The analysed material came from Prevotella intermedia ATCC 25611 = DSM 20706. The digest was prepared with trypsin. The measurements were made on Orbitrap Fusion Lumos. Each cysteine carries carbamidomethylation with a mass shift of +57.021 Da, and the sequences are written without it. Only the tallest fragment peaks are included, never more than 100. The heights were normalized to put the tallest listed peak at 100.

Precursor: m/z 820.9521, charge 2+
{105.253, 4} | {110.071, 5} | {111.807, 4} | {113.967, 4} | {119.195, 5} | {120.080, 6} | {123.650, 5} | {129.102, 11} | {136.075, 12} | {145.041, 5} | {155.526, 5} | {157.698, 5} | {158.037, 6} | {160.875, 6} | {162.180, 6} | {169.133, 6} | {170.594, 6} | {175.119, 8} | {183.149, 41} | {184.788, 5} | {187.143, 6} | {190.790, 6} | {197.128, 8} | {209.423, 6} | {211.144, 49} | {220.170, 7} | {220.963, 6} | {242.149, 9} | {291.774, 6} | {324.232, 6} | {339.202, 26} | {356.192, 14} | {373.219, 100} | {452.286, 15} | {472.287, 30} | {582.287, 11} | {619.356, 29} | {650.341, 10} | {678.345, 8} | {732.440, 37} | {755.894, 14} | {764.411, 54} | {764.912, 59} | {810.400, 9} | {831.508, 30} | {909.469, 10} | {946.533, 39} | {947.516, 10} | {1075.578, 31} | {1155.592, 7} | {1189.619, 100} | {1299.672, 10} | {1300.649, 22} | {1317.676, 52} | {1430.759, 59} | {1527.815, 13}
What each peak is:
120.08 → immonium F
169.13 → VP-CO internal
175.12 → y1
183.15 → a2
197.13 → VP internal
211.14 → b2
242.15 → LQ internal
324.23 → b3
339.20 → PLQ internal
356.19 → y3-NH3
373.22 → y3
452.29 → b4
472.29 → y4
582.29 → PLQNE internal
619.36 → y5
650.34 → y11-H2O 2+
678.35 → b6-NH3
732.44 → y6
755.89 → y13-NH3 2+
764.41 → y13 2+
764.91 → y13 2+ M+1
810.40 → b7
831.51 → y7
909.47 → b8
946.53 → y8
1075.58 → y9
1189.62 → y10
1299.67 → y11-H2O
1300.65 → y11-NH3
1317.68 → y11
1430.76 → y12
1527.82 → y13
Possible sequences: {"IPLQNEDVLFVPTR": "99%"}
Explained intensity: 86% | Neutral mass: 1639.890 Da | Cleavage: one end was not made by the enzyme | Order taken from the database: P12-T13